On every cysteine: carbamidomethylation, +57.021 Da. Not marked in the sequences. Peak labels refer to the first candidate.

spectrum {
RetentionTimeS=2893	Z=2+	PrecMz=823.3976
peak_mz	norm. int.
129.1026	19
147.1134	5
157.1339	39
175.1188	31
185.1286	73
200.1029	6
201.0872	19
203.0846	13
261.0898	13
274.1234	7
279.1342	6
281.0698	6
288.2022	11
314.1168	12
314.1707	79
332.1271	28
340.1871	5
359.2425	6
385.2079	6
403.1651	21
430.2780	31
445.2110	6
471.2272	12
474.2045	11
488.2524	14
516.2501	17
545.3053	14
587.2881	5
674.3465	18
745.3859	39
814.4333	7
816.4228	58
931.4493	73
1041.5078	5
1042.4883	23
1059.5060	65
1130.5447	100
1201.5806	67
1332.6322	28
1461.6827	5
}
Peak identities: 175.1188 = y1, 288.2022 = y2, 359.2425 = y3, 430.2780 = y4, 545.3053 = y5, 674.3465 = y6, 745.3859 = y7, 816.4228 = y8, 931.4493 = y9, 1059.5060 = y10, 1130.5447 = y11, 1201.5806 = y12, 1332.6322 = y13, 1461.6827 = y14, 185.1286 = b2, 314.1707 = b3, 445.2110 = b4, 516.2501 = b5, 587.2881 = b6, 1041.5078 = y10-H2O, 1042.4883 = y10-NH3, 157.1339 = a2, 488.2524 = a5, 200.1029 = int(AQ), 201.0872 = int(AE), 203.0846 = int(MA), 261.0898 = int(EM), 274.1234 = int(MAA), 314.1168 = int(AEM-H2O), 332.1271 = int(AEM), 403.1651 = int(AEMA)
Top candidate: LAEMAAQDAAEDAALR
Estimated confidence: 99%
Modifications: none; Formula: C67H112N20O26S; Calculated monoisotopic mass: 1644.7777 Da; Precursor error: +1.8 ppm; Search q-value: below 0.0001; Protein's organism: Myxococcus xanthus; Measured neutral mass: 1644.781 Da

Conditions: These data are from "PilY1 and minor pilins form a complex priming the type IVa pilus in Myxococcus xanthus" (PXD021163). Source species: Myxococcus xanthus DK 1622. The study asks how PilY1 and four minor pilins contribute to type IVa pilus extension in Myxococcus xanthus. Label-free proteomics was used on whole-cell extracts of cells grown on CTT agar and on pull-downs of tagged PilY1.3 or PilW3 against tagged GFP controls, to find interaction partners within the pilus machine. The protease used was trypsin. What were the spectra measured on? Q Exactive.